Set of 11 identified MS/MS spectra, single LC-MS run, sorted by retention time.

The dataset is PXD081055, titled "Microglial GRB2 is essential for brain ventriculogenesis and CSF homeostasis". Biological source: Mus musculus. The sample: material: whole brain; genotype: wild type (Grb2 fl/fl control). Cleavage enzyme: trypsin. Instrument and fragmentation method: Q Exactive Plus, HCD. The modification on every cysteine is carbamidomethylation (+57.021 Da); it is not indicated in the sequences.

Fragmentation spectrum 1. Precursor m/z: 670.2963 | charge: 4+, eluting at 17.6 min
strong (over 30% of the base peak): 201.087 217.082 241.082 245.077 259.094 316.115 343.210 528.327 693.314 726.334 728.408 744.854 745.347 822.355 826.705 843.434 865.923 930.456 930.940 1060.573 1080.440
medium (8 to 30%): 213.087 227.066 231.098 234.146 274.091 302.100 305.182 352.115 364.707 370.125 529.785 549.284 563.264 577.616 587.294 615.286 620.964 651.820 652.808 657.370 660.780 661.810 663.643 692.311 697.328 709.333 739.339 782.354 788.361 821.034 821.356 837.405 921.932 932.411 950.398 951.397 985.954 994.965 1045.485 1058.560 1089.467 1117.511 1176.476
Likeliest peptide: AEDEGSTEEGGKADEDKSDAEGKPAR [0.99]
Intensity explained: 70%
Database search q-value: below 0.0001
Species: Mus musculus
Stretches of unproven order: A1-E2, G11-K12, G22-K23, P24-R26
Peak annotations:
- b2, 201.087
- internal TE-18, 213.087
- internal ED-28, 217.082
- internal ED-18, 227.066
- internal TE, 231.098
- internal EE-18, 241.082
- internal ED, 245.077
- internal EE, 259.094
- internal DEG, 302.100
- b3, 316.115
- y3, 343.210
- y7^2+, 364.707
- y5, 528.327
- y10^2+, 529.785
- y17^3+, 577.616
- y11^2+, 587.294
- y12^2+, 651.820
- y6, 657.370
- y19^3+, 663.643
- y20^3+, 697.328
- y13^2+, 709.333
- y21^3+, 726.334
- y7, 728.408
- y14^2+, 744.854
- y22^3+, 745.347
- y23^3+, 788.361
- y24^3+, 826.705
- y16^2+, 837.405
- y8, 843.434
- y17^2+, 865.923
- y18-17^2+, 921.932
- y9, 930.456
- y19-18^2+, 985.954
- y19^2+, 994.965
- y20^2+, 1045.485
- y10, 1058.560
- y22^2+, 1117.511

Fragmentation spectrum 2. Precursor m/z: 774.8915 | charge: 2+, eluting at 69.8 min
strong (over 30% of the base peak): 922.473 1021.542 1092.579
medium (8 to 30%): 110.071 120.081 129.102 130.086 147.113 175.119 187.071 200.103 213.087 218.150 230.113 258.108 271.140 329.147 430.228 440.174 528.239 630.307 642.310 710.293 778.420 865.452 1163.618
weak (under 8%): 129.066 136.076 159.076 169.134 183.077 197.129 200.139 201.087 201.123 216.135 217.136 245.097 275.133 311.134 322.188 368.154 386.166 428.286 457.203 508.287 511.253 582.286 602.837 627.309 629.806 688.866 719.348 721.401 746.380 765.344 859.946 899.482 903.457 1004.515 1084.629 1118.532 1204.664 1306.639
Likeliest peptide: GEAQAAVGSGGGVSVFR [0.99]
Intensity explained: 63%
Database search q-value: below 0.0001
Species: Mus musculus
Stretches of unproven order: G11-V13, S14-V15
Peak annotations:
- F immonium, 120.081
- a2, 159.076
- y1, 175.119
- internal EA-18, 183.077
- b2, 187.071
- internal AQ, 200.103
- internal EA, 201.087
- a3, 230.113
- b3, 258.108
- internal AQA, 271.140
- internal EAQ-18, 311.134
- y2, 322.188
- internal EAQ, 329.147
- b4-18, 368.154
- b4, 386.166
- b5-17, 440.174
- b5, 457.203
- y4, 508.287
- b6, 528.239
- b7, 627.309
- y7, 721.401
- y16^2+, 746.380
- y8, 778.420
- y9, 865.452
- y10, 922.473
- y11-17, 1004.515
- y11, 1021.542
- y12, 1092.579
- y13, 1163.618

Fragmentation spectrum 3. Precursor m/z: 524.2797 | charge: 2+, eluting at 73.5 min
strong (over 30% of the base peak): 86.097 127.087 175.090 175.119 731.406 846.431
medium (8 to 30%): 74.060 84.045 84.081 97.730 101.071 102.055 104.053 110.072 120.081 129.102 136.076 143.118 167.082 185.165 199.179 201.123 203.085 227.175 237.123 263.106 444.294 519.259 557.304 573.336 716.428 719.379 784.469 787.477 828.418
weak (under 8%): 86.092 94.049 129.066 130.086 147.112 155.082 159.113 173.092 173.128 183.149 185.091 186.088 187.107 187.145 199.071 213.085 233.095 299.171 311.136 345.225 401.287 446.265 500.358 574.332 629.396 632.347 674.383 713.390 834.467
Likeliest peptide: EMASEVLLR [0.99]
Intensity explained: 23%
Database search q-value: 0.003
Species: Mus musculus
Stretches of unproven order: E1-M2
Peak annotations:
- E-18 immonium, 84.045
- L/I immonium, 86.097
- a1, 102.055
- M immonium, 104.053
- y1, 175.119
- a2, 233.095
- y3, 401.287
- y4, 500.358
- y5, 629.396
- y6, 716.428
- y7, 787.477

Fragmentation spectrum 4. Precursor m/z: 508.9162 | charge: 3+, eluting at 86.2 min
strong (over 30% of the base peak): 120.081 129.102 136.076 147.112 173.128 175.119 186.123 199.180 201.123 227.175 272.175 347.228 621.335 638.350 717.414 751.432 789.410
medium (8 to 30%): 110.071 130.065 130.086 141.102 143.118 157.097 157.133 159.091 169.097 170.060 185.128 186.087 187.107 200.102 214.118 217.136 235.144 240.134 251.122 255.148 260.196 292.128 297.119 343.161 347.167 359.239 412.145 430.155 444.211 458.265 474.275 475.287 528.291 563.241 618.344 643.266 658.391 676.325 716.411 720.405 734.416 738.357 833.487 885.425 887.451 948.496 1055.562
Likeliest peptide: NVEGQDMLYQSLK [0.99]
Intensity explained: 35%
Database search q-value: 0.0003
Stretches of unproven order: N1-V2, G4-D6
Peak annotations:
- y1-18, 129.102
- y1-17, 130.086
- Y immonium, 136.076
- y1, 147.112
- a2, 186.123
- b2, 214.118
- y2, 260.196
- b3, 343.161
- y3, 347.228
- internal EGQD, 430.155
- y4-17, 458.265
- y4, 475.287
- y5, 638.350
- b6, 643.266
- y6, 751.432

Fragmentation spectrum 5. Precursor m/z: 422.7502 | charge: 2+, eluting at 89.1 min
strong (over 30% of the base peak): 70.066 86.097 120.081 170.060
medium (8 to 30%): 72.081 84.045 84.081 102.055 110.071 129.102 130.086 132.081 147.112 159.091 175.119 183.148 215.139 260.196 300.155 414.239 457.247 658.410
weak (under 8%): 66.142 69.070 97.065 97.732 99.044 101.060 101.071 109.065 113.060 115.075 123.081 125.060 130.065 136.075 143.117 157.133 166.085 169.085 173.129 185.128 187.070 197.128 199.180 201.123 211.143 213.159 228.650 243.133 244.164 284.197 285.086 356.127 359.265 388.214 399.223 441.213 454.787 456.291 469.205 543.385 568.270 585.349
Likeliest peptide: WDALVLK [0.85]; else WDALVIK [0.10]
These differ only by I and L, which have the same mass.
Intensity explained: 46%
Stretches of unproven order: A3-L4
Peak annotations (first sequence):
- V immonium, 72.081
- K-17 immonium, 84.081
- L/I immonium, 86.097
- y1-18, 129.102
- y1-17, 130.086
- y1, 147.112
- W immonium, 159.091
- y2, 260.196
- internal ALV, 284.197
- internal DAL, 300.155
- y3, 359.265
- internal DALV, 399.223
- parent-17^2+, 414.239
- y5, 543.385
- y6, 658.410

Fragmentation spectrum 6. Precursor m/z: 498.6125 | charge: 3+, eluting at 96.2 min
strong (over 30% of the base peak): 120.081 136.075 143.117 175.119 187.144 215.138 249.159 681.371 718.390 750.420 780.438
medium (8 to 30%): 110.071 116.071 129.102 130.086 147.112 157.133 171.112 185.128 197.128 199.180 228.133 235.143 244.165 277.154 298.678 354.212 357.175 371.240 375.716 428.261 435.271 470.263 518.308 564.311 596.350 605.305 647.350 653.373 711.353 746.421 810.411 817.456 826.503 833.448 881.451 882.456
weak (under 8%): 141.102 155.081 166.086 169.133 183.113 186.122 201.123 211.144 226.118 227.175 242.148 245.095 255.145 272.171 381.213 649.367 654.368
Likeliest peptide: GAVQAGFLPGPAGVPR [0.99]
Intensity explained: 23%
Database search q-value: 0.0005
Species: Mus musculus
Stretches of unproven order: G1-V3, Q4-L8, P11-A12
Peak annotations:
- F immonium, 120.081
- y1, 175.119
- y3^2+, 186.122
- internal GPA, 226.118
- b3, 228.133
- y2-17, 255.145
- y2, 272.171
- y6^2+, 298.678
- y3-17, 354.212
- y3, 371.240
- y8^2+, 375.716
- y4, 428.261
- y6, 596.350
- y7, 653.373
- y8, 750.420
- b10-17, 881.451
- b10-17 isotope, 882.456

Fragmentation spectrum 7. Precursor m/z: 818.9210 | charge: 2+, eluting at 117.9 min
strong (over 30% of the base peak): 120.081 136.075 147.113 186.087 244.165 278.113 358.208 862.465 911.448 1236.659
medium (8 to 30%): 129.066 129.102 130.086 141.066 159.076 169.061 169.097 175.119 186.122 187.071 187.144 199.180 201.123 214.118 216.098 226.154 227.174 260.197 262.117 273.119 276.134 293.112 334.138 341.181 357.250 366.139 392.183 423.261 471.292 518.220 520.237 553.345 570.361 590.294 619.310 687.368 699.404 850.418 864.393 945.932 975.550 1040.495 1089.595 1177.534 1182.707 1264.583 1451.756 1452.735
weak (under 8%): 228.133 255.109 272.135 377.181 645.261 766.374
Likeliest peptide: GQSQFNIYEVINPK [0.99]
Intensity explained: 63%
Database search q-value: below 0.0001
Species: Mus musculus
Stretches of unproven order: G1-Q2
Peak annotations:
- F immonium, 120.081
- y1-18, 129.102
- y1-17, 130.086
- Y immonium, 136.075
- y1, 147.113
- b2-17, 169.061
- b2, 186.087
- internal QS, 216.098
- y2-18, 226.154
- internal NI, 228.133
- y2, 244.165
- b3-18, 255.109
- internal FN, 262.117
- b3, 273.119
- internal QF, 276.134
- internal YE, 293.112
- y3-17, 341.181
- y3, 358.208
- internal YEV, 392.183
- y4, 471.292
- internal NIYE, 520.237
- y5, 570.361
- b6-17, 645.261
- y6, 699.404
- y7, 862.465
- y8, 975.550
- y9, 1089.595
- y10, 1236.659
- y12, 1451.756
Apparently also in the isolation window: GEYNVYSTFQSHEPEFDYLK (3+, m/z 818.37): b2 187.071, y2 260.197, y3 423.261, y7 911.448, y8 1040.495, y10 1264.583

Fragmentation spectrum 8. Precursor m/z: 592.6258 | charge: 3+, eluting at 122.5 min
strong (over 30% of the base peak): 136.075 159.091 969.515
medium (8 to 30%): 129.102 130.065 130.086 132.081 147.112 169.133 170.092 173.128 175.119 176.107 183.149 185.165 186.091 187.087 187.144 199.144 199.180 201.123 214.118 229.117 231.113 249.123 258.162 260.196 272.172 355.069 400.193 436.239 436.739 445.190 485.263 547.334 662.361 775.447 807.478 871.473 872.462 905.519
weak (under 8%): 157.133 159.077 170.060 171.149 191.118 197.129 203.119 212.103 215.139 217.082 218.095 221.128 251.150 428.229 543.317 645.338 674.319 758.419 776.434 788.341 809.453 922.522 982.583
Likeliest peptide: EFWVNMPNLM[+15.9949]THLK [0.90]
Intensity explained: 38%
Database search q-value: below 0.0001
Species: Mus musculus
Stretches of unproven order: E1-M6, M10-H12
Peak annotations:
- y1-18, 129.102
- y1-17, 130.086
- y1, 147.112
- W immonium, 159.091
- a2, 249.123
- y2, 260.196
- y7^2+, 436.739
- b3-18, 445.190
- y8^2+, 485.263
- y5, 645.338
- y6, 758.419
- y7, 872.462
- y8-64, 905.519
- y8, 969.515

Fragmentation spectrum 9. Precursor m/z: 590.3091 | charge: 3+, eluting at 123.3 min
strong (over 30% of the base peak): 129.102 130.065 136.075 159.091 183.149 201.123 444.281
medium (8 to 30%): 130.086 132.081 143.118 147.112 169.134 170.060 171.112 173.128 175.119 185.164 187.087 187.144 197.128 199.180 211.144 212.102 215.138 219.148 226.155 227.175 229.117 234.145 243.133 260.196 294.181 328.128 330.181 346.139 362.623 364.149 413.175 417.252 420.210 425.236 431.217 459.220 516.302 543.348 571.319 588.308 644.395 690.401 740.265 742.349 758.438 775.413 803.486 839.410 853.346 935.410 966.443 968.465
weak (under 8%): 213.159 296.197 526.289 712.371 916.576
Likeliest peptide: M[+15.9949]DPHENILLSTLEIK [0.90]
Intensity explained: 17%
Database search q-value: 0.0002
Species: Mus musculus
Stretches of unproven order: M1-N6, S10-E13
Peak annotations:
- y1-18, 129.102
- y1-17, 130.086
- y1, 147.112
- y2, 260.196
- y6, 690.401
- b6, 740.265
- y7, 803.486
- b7, 853.346
- y8, 916.576

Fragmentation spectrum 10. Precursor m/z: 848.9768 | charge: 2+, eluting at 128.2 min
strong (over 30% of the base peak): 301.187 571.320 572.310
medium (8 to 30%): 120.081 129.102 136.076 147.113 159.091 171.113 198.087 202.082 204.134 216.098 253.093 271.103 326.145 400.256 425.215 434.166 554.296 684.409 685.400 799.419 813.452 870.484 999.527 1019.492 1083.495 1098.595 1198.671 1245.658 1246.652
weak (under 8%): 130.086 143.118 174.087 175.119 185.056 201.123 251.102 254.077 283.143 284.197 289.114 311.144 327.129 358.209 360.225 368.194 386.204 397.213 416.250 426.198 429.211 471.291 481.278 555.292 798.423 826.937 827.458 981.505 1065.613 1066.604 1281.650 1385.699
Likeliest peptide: GSALGIGAVEESLIVPGK [0.90]
Intensity explained: 21%
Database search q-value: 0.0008
Species: Mus musculus
Stretches of unproven order: G1-A3, L4-G5, G7-I14
Peak annotations:
- y1-18, 129.102
- y1-17, 130.086
- y1, 147.113
- b3-18, 198.087
- y2, 204.134
- b3, 216.098
- internal LGI, 284.197
- y3, 301.187
- a5, 358.209
- b5-18, 368.194
- b5, 386.204
- y4, 400.256
- b6-18, 481.278
- y12, 1198.671
Apparently also in the isolation window: NSSYFVEWIPNNVK (2+, m/z 848.92): b2 202.082, b3 289.114, y3 360.225, y5 571.320, y6 684.409, y7 870.484, y8 999.527, y9 1098.595, y10 1245.658

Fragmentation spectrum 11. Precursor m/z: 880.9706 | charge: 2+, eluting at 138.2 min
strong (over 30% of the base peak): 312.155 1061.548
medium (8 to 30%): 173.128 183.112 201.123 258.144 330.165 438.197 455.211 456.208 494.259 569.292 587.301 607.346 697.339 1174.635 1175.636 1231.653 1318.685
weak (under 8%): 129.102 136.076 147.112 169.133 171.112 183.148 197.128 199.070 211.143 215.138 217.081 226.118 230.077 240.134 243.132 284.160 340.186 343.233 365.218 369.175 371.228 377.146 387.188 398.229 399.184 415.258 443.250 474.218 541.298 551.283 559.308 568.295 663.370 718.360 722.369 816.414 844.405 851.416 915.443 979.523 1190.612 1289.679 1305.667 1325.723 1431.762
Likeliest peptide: LSEISGIPLEDIEFAK [0.99]
Intensity explained: 77%
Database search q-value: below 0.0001
Species: Mus musculus
Stretches of unproven order: L1-S2, P8-L9, F14-A15
Peak annotations:
- y1-18, 129.102
- y1, 147.112
- internal GI, 171.112
- a2, 173.128
- b2-18, 183.112
- internal IP-28, 183.148
- internal SE-18, 199.070
- b2, 201.123
- internal IP, 211.143
- internal EI-28, 215.138
- internal SE, 217.081
- internal ISG-18, 240.134
- internal EI, 243.132
- internal ISG, 258.144
- b3-18, 312.155
- b3, 330.165
- internal PLE, 340.186
- y3, 365.218
- internal ISGI, 371.228
- internal EISG, 387.188
- b4, 443.250
- internal PLED, 455.211
- y4, 494.259
- a6, 559.308
- internal PLEDI, 568.295
- b6-18, 569.292
- b6, 587.301
- y5, 607.346
- internal PLEDIE, 697.339
- y6, 722.369
- y7, 851.416
- y9, 1061.548
- y10, 1174.635
- y10 isotope, 1175.636
- y11, 1231.653
- y12, 1318.685
- y13, 1431.762